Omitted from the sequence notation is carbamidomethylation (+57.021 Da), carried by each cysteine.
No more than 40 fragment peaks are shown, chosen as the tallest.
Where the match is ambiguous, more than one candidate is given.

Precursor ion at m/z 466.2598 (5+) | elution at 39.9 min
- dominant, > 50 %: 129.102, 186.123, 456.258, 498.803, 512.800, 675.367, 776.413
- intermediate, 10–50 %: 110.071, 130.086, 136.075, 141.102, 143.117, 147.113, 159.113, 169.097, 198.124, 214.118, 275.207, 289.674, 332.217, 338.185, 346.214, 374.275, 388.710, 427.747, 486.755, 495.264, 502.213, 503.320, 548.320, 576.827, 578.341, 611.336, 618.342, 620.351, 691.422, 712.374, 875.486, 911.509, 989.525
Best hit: KAGLAHLYGIAGSVNVTGDEVKK [99%]
Modified residues: none | Monoisotopic mass: 2326.2645 Da | Intensity explained: 84% | Bond coverage: 17 of 22 | Protein match: Fructose-1,6-bisphosphatase isozyme 2 (FBP2, O00757) | Protein positions: 51-73 | Observed mass: 2326.263 Da | Order taken from the database: K1-H6
Fragment ions: 776.413 (y7); 186.123 (int(VN-CO)); 456.258 (b9^2); 129.102 (y1-H2O); 675.367 (y6); 512.800 (b10^2); 388.710 (y7^2); 214.118 (int(VN)); 578.341 (b6); 275.207 (y2); 911.509 (b9); 289.674 (b6^2); 147.113 (y1); 548.320 (b11^2); 691.422 (b7); 110.071 (imm. H); 136.075 (imm. Y); 503.320 (y4); 495.264 (y9^2); 374.275 (y3); 338.185 (y6^2); 346.214 (b7^2); 576.827 (b12^2); 427.747 (b8^2); 611.336 (b13-H2O^2); 618.342 (y5); 875.486 (y8); 486.755 (y9-NH3^2); 130.086 (y1-NH3); 620.351 (b13^2); 989.525 (y9)

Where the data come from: Species sampled: Homo sapiens. The proteins were cleaved with trypsin. Fragmentation used: HCD.